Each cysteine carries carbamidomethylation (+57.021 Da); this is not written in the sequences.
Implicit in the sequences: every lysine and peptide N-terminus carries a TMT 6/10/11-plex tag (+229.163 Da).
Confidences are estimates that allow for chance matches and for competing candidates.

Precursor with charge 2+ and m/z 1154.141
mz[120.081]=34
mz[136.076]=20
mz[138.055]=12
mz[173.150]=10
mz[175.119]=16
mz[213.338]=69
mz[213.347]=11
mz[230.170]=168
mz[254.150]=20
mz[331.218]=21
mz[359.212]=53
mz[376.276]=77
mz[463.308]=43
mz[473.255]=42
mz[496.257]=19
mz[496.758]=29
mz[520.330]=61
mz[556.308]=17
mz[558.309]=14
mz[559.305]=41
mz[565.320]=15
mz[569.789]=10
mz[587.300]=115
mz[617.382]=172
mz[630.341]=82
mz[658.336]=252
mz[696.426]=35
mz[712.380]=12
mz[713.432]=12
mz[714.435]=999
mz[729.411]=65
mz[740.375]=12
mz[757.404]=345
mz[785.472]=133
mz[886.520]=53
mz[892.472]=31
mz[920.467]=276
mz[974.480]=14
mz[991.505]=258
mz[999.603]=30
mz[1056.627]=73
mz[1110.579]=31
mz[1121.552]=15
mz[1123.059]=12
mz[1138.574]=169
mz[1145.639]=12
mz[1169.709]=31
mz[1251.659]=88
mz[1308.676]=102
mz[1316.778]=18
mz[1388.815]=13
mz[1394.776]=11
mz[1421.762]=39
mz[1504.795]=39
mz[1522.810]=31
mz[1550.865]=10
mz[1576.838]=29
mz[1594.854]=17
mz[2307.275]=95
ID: ENNAVYAFLGLTAPPGSK
Match confidence: confident
Modified residues: only the fixed ones
Molecular formula: C100[13C]8H169N23[15N]2O30
Calculated mass: 2306.2676 Da
Explained intensity: 92%
Bond coverage: 17 of 17
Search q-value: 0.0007
Protein's organism: Homo sapiens
Marked peaks: Imm-F 120.08, Imm-Y 136.08, intact tag 230.17, a1 331.22, b1 359.21, y1 376.28, y2 463.31, b2 473.26, y3 520.33, a3 559.31, b3 587.30, y4 617.38, a4 630.34, b4 658.34, y5-H2O 696.43, y5 714.44, a5 729.41, b5-NH3 740.38, b5 757.40, y6 785.47, y7 886.52, a6 892.47, b6 920.47, b7-NH3 974.48, b7 991.51, y8 999.60, y9 1056.63, a8 1110.58, b8-NH3 1121.55, b8 1138.57, precursor-NH3²⁺ 1145.64, y10 1169.71, b9 1251.66, b10 1308.68, y11 1316.78, b11 1421.76, b12-H2O 1504.80, b12 1522.81, y13 1550.87, precursor 2307.28

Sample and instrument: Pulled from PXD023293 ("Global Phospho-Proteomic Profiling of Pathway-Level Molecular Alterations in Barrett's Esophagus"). The biological material was derived from Homo sapiens. Conditions of this sample: material: esophageal biopsy; multiplexed: Barrett's esophagus, paired adjacent normal and non-Barrett's control biopsies. Proteolysis was carried out with trypsin. The peptides were measured on Q Exactive HF-X. The peak lists were processed by MaxQuant, which moves fragments of known charge to their 1+ m/z.